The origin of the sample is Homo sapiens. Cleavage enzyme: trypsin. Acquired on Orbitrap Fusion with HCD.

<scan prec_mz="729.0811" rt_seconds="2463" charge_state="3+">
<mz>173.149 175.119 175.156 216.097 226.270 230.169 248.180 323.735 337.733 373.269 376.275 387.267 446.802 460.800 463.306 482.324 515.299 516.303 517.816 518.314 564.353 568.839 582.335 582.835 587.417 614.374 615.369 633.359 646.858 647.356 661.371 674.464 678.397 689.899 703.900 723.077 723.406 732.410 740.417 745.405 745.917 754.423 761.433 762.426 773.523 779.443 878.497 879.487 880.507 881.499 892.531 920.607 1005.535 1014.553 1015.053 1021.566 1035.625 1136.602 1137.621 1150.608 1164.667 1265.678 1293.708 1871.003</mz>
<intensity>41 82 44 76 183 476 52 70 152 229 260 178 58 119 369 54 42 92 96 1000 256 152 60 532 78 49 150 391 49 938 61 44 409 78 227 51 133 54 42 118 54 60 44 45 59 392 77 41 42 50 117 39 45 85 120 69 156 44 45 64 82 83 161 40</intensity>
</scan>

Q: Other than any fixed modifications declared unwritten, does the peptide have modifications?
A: Yes, a TMT 6/10/11-plex tag on the N-terminus, a TMT 6/10/11-plex tag on K1 and a TMT 6/10/11-plex tag on K13.

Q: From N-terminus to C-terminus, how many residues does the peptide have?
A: Number of residues: 13.

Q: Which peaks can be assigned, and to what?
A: 376.275 [y1 +K(tmt)], 463.306 [y2 +S], 564.353 [y3 +T], 678.397 [y4 +N], 779.443 [y5 +T], 892.531 [y6 +L], 1021.566 [y7 +E], 1150.608 [y8 +E], 674.464 [b2 +(tmt)-K(tmt)S], 337.733 [b2++], 773.523 [b3 +V], 387.267 [b3++], 460.800 [b4++ +F], 1035.625 [b5 +D], 518.314 [b5++], 1164.667 [b6 +E], 582.835 [b6++], 1293.708 [b7 +E], 647.356 [b7++], 703.900 [b8++ +L], 754.423 [b9++ +T], 661.371 [y4-NH3], 761.433 [y5-H2O], 762.426 [y5-NH3], 745.917 [b9-NH3++], 723.077 [p-H2O+++], 723.406 [p-NH3+++], 216.097 [TN internal], 230.169 [whole tag]

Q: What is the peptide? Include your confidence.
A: (tmt)-K(tmt)SVFDEELTNTSK(tmt) (confidence 99%)

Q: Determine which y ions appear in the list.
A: y1, y2, y3, y4, y5, y6, y7 and y8.

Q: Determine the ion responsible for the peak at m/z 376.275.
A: Ion: y1. m/z: 376.275. Corresponds to the last residue (K), charge 1+.

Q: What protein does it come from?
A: Probable ATP-dependent RNA helicase DDX27 (DDX27, Q96GQ7), residues 714 to 726.